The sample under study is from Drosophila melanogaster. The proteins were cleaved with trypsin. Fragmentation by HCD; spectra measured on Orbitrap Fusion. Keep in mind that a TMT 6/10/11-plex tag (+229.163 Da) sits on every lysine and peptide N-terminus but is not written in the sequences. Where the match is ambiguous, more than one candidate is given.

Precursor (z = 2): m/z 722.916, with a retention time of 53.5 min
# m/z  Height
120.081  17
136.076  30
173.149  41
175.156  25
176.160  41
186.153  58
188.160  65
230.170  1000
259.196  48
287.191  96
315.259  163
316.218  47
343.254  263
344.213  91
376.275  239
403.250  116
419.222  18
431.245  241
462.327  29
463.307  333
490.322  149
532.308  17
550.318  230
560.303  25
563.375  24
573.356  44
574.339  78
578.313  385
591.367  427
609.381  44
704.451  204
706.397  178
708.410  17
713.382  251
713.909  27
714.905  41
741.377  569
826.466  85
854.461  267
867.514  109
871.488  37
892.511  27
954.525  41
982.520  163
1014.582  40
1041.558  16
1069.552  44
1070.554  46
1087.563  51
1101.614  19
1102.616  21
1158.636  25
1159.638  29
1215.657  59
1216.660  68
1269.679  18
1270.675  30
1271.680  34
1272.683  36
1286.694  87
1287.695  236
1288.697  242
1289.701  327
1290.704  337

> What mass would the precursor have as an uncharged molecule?
Take the m/z, subtract 1.00728, multiply what remains by 2, and you get 1443.817 Da.

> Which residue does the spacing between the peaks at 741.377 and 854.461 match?
Gap 113.084: leucine or isoleucine (L/I), residue mass 113.084.

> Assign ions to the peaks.
imm. F 120.08, imm. Y 136.08, whole tag 230.17, a1 259.20, b1 287.19, a2 316.22, b2 344.21, y1 376.28, a3 403.25, b3 431.25, y2 463.31, a4 550.32, b4-H2O 560.30, y3-H2O 573.36, y3-NH3 574.34, b4 578.31, y3 591.37, y4 704.45, a5 713.38, prec-H2O++ 713.91, b5 741.38, a6 826.47, b6 854.46, y5 867.51, a7 954.53, b7 982.52, y6 1014.58, a8 1041.56, b8 1069.55, b8 iso1 1070.55, y7 1101.61, y7 iso1 1102.62, y8 1158.64, y8 iso1 1159.64

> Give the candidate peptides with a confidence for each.
GGSFYIQSK (99%)

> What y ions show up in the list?
y1, y2, y3, y4, y5, y6, y7 and y8.

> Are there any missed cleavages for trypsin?
Zero.

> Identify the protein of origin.
Mitochondrial import inner membrane translocase subunit Tim16 (blp, Q9VF08), residues 92 to 100; it is shared, with other genes numbering 3.

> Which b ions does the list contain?
b1, b2, b3, b4, b5, b6, b7 and b8.